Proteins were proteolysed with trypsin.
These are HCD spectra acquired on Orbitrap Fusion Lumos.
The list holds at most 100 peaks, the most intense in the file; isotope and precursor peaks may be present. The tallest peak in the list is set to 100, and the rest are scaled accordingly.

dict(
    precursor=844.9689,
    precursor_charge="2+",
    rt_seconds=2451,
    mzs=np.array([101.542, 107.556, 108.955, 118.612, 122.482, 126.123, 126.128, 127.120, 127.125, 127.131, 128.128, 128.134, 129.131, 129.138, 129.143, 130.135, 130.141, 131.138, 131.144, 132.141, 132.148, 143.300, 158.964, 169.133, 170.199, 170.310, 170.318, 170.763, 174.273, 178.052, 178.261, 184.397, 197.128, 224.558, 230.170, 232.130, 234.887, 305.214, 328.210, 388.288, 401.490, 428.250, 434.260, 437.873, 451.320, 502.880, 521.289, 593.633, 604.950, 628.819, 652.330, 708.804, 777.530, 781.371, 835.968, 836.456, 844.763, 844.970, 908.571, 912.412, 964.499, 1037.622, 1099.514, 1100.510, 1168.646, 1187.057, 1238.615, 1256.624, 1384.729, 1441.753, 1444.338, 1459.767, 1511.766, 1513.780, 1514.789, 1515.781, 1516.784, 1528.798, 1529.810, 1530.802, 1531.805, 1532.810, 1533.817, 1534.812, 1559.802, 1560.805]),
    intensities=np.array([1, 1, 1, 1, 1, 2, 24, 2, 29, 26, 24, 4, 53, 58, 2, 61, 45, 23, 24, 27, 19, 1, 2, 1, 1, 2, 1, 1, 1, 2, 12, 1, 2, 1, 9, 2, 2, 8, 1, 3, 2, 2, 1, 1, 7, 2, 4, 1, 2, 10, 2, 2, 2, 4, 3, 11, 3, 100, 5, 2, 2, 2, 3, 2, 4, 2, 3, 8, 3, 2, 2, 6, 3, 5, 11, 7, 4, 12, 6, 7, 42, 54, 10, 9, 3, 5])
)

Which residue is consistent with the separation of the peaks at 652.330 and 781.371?
Difference 129.041, in line with glutamate (E) (residue mass 129.043).

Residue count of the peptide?
9 residues in total.

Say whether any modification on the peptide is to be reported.
Yes. What should be reported: a TMTpro tag on the N-terminus and a TMTpro tag on K9.

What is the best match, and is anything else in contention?
[TMTpro]-SEMEMGLRK[TMTpro], 0.99

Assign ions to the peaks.
p++ (844.970), tag reporter (130.135), tag reporter (129.138), tag reporter (129.131), tag reporter (130.141), tag reporter (127.125), tag reporter (132.141), tag reporter (127.131), tag reporter (131.144), tag reporter (128.128), tag reporter (126.128), tag reporter (131.138), tag reporter (132.148), p-NH3++ (836.456), tag ion (305.214), y1+ (451.320), y5+ (908.571), y7+ (1168.646), tag reporter (128.134), b2+ (521.289), b4+ (781.371), b8+ (1238.615), p-H2O++ (835.968), b5+ (912.412), b3+ (652.330), tag reporter (129.143), y6+ (1037.622), y4+ (777.530), tag reporter (126.123), tag reporter (127.120)

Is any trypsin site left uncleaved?
Missed cleavages: 1; C-terminal to R8.